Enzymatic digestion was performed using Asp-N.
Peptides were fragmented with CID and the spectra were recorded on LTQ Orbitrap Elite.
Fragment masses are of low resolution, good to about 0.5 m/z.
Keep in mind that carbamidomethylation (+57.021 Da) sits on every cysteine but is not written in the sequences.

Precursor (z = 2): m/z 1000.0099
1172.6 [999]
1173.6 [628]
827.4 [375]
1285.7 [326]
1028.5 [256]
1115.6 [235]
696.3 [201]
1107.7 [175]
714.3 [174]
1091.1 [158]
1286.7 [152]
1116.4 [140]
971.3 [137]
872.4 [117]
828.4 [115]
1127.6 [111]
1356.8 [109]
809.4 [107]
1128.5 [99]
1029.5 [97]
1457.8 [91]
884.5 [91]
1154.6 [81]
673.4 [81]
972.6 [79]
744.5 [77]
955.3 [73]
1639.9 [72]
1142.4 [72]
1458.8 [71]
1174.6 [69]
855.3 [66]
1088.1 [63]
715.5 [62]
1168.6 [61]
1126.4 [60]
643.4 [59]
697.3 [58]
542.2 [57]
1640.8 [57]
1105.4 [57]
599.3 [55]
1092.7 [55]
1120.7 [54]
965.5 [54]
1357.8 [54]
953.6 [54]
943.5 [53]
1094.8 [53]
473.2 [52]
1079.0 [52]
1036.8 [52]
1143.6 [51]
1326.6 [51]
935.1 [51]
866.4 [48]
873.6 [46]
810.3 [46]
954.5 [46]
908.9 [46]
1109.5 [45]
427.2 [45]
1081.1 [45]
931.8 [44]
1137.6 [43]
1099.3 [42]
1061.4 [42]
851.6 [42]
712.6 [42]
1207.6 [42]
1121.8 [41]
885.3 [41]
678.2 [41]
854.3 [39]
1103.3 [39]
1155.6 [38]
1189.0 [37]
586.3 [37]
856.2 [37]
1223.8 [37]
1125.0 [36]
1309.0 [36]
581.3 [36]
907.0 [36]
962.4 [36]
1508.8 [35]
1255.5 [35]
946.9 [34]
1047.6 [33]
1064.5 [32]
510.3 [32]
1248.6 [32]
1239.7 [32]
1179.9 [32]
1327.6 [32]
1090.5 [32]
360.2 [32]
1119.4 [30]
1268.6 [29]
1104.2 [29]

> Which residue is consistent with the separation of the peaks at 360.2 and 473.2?
The peaks are 113.0 apart, matching leucine or isoleucine (L/I) with residue mass 113.1.

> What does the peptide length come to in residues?
20 amino acid residues.

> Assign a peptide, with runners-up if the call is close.
DPSELTAIGSGVQASLIGHF (confident)

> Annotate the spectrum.
360.2: y3; 473.2: y4; 542.2: b5; 586.3: y5; 673.4: y6; 696.3: b7-H2O; 714.3: b7; 744.5: y7; 809.4: b8-H2O; 810.3: b8-H2O M+1; 827.4: b8; 828.4: b8 M+1; 866.4: b9-H2O; 872.4: y8; 873.6: y8 M+1; 884.5: b9; 885.3: b9 M+1; 943.5: a10; 971.3: b10 or y9; 1028.5: y10; 1029.5: y10 M+1; 1109.5: b12-H2O; 1115.6: y11; 1116.4: y11 M+1; 1127.6: b12; 1128.5: b12 M+1; 1154.6: y12-H2O; 1172.6: y12; 1173.6: y12 M+1; 1268.6: y13-NH3; 1285.7: y13; 1286.7: y13 M+1; 1326.6: b14; 1327.6: b14 M+1; 1356.8: y14; 1357.8: y14 M+1; 1457.8: y15; 1458.8: y15 M+1; 1508.8: b16-H2O; 1639.9: b17; 1640.8: b17 M+1

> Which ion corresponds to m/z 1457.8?
m/z 1457.8: y15, the last 15 residues (TAIGSGVQASLIGHF), charge 1+.

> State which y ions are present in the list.
y3, y4, y5, y6, y7, y8, y10, y11, y12, y13, y14 and y15.